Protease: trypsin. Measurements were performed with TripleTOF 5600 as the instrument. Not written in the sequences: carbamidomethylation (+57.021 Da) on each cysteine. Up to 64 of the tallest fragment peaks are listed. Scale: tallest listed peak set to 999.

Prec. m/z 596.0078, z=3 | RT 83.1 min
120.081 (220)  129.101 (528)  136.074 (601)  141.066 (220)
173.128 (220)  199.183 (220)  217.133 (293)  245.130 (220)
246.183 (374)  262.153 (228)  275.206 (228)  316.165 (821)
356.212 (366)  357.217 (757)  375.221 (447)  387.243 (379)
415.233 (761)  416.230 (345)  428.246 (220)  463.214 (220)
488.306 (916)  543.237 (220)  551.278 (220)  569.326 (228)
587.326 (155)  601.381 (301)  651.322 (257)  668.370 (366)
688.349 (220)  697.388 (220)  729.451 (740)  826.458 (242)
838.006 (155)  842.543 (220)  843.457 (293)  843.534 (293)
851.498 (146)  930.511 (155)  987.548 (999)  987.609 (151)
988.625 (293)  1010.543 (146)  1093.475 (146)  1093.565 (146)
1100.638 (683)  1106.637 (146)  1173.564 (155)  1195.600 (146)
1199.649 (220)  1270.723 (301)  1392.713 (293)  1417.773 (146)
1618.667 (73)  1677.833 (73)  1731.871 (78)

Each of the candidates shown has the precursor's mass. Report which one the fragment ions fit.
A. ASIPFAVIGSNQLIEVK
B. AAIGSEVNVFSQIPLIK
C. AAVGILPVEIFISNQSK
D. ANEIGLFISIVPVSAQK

Answer: A

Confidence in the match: firm
Fragment matches:
y9 987.548
y4 488.306
PFA internal 316.165
PFAV internal 415.233
y3-H2O 357.217
y6 729.451
y10 1100.638
y1-H2O 129.101
y3 375.221
y2 246.183
b7-H2O 668.370
y5 601.381
y12 1270.723
y7-NH3 826.458
immonium F 120.081
b2-H2O 141.066
b6 587.326
y8 930.511